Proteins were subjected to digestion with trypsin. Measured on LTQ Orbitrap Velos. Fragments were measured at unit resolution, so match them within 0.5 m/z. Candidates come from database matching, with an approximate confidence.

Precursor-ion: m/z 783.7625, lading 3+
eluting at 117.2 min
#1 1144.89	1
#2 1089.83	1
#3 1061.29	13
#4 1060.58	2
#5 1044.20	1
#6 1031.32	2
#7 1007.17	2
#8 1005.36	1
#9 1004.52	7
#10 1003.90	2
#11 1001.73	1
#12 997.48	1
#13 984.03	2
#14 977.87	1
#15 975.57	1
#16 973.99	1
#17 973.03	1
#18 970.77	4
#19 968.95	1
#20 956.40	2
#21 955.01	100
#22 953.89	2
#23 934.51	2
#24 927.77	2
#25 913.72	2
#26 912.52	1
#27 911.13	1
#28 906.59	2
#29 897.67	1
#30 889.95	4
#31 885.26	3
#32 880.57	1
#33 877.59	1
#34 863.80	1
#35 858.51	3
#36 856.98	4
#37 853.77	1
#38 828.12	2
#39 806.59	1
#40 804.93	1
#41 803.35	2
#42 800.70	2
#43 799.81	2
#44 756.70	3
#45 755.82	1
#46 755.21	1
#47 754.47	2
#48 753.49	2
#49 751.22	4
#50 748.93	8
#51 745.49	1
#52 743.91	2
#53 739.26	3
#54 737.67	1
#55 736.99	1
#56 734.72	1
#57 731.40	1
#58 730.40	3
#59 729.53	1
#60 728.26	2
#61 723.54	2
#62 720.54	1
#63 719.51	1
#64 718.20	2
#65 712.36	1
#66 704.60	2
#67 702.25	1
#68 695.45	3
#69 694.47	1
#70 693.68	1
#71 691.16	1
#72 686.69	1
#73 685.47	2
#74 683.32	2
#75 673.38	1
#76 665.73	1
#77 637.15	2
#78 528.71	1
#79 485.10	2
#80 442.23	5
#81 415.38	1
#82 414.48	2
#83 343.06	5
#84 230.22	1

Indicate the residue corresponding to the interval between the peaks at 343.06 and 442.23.
The gap is 99.17, which matches valine (V), residue mass 99.07.

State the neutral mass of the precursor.
A neutral mass of 2348.266 Da follows from (m/z − 1.00728) × 3.

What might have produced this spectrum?
TQLVPVGPATLQLPFPSHYQR [99%]

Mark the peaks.
y8 at 1031.32; y12++ at 743.91; y17++ at 955.01; b3 at 343.06; b4 at 442.23; b7 at 695.45

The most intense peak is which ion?
The identity of the m/z 955.01 peak is y17++: the last 17 residues (PVGPATLQLPFPSHYQR), charge 2+.